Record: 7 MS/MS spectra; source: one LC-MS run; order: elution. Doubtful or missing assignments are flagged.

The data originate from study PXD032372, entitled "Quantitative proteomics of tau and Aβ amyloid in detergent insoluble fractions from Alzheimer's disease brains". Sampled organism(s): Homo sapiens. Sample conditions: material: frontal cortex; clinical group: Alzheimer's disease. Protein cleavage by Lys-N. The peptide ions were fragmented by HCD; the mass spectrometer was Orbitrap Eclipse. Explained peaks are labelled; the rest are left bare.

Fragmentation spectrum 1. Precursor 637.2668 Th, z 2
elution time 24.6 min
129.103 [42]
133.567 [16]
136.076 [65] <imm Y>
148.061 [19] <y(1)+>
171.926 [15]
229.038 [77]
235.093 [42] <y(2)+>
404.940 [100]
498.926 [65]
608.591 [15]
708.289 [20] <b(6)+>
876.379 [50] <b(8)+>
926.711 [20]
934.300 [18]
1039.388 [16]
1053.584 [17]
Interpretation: KM(ox)DSTEPAYSE, 90%
PTMs: oxidation on M2 | Matched intensity: 33% | Order not fixed by the main ion series: K1-E6, P7-A8

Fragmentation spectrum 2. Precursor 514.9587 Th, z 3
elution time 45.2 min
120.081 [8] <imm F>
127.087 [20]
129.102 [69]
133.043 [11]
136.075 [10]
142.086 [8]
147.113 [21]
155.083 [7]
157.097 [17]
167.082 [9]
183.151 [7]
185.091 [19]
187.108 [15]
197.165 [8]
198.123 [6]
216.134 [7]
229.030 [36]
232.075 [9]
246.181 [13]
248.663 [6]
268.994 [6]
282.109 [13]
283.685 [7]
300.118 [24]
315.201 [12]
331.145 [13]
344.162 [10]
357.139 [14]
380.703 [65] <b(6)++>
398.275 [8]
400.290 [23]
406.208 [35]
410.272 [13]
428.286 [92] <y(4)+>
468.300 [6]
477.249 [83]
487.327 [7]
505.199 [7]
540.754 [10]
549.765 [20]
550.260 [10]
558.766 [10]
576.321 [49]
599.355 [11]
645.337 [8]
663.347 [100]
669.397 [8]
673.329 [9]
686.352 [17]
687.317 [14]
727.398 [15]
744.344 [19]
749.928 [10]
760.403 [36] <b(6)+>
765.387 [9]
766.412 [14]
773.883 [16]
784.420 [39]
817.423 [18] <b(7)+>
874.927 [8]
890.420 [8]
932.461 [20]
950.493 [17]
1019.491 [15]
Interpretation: KFLEQNGQLGKPLA, 60%

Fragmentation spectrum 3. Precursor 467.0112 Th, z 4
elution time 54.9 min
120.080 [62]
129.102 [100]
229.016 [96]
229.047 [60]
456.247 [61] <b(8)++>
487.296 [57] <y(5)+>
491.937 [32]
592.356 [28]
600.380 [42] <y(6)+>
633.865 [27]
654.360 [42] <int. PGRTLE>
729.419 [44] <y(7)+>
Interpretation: KEPGRTLEPQELARIAG, 90%
PTMs: none | Matched intensity: 38% | Order not fixed by the main ion series: K1-E8, P9-Q10, A13-G17

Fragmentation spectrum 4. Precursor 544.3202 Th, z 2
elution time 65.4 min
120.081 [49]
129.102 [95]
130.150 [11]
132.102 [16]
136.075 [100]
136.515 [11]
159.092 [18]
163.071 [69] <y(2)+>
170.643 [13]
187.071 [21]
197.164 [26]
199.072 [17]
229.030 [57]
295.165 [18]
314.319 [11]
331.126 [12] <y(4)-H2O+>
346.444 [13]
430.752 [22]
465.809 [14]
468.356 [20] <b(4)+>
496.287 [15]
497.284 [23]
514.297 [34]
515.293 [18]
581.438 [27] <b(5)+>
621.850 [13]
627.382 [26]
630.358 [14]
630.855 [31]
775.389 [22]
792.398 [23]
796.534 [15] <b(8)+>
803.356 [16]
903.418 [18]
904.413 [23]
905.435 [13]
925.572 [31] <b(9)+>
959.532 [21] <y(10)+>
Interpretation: KLLLLGTGESG, 95%
PTMs: none | Matched intensity: 20% | Order not fixed by the main ion series: G6-G8, S10-G11

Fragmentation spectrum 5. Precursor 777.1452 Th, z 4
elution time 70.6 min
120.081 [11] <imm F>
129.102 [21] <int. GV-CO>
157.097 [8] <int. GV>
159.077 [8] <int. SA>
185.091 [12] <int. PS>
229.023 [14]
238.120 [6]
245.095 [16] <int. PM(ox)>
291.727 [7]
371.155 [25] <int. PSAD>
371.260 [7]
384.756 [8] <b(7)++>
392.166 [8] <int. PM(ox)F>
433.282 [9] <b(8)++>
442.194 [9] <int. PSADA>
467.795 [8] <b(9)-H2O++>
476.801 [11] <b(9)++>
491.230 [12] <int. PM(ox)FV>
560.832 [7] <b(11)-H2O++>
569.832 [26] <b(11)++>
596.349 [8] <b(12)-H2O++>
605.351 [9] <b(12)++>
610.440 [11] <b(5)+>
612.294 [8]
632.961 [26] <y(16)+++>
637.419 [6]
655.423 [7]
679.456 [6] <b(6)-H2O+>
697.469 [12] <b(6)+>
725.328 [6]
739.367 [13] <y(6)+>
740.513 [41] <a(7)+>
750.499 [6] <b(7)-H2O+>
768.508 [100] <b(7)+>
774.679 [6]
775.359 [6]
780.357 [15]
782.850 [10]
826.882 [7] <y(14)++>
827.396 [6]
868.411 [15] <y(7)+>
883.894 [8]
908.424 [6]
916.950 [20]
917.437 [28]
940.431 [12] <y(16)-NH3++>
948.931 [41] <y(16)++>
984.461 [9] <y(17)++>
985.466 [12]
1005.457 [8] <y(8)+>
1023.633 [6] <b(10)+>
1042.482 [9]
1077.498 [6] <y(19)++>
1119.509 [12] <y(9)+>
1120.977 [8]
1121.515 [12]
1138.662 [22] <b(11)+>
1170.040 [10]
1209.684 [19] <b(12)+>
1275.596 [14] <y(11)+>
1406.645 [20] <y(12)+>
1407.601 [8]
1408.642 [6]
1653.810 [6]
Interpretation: KRVIISAPSADAPM(ox)FVMGVNHEKYDNSL, 90%; else KRVIISAPSADAPMFVM(ox)GVNHEKYDNSL, 5%
PTMs: oxidation on M14 | Matched intensity: 72% | Order not fixed by the main ion series: K1-I5, P13-M14, F15-V16, G18-V19, K23-L28

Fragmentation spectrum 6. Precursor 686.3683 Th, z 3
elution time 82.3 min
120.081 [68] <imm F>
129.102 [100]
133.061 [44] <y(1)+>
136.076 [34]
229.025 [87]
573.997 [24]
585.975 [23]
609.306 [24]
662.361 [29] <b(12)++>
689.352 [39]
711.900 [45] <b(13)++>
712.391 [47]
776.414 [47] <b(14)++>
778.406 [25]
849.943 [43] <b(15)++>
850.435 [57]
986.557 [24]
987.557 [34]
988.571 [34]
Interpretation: KAIGISNFNHLQVEM(ox)ILN, 90%
PTMs: oxidation on M15 | Matched intensity: 33% | Order not fixed by the main ion series: K1-Q12

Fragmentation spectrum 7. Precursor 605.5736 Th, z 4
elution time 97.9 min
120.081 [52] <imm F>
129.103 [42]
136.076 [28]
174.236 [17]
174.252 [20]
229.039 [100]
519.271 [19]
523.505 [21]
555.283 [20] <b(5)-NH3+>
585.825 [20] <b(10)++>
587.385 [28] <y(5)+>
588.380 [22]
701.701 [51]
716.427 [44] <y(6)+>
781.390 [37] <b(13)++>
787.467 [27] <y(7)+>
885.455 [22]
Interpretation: KVTQDELKEVFEDAAEIRLVS, 90%
PTMs: none | Matched intensity: 40% | Order not fixed by the main ion series: K1-V10, F11-D13, I17-S21